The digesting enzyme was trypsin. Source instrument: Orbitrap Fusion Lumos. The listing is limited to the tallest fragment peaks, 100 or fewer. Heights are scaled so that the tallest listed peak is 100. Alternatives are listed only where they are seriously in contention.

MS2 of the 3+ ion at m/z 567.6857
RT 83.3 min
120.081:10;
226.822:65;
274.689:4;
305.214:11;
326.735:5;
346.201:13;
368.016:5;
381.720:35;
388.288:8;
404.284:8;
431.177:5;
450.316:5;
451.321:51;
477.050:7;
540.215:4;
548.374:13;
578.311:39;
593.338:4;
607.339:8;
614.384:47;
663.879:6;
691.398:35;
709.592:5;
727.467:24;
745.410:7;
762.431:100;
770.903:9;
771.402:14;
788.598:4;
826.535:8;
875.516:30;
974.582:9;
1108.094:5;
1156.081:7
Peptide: (+304.21)-SAN(+0.98)IALVLYK(+304.21)
Posterior probability: 0.95
PTMs: a TMTpro tag on the N-terminus, deamidation on N3 and a TMTpro tag on K10; Molecular formula: C67[13C]14H135N13[15N]4O21; Calculated mass: 1700.0370 Da; Precursor error: -1.0 ppm; Explained intensity: 59%
Marked peaks:
451.32  y1
614.38  y2
727.47  y3
826.54  y4
578.31  b3
691.40  b4
762.43  b5
875.52  b6
974.58  b7
745.41  b5-NH3
305.21  whole tag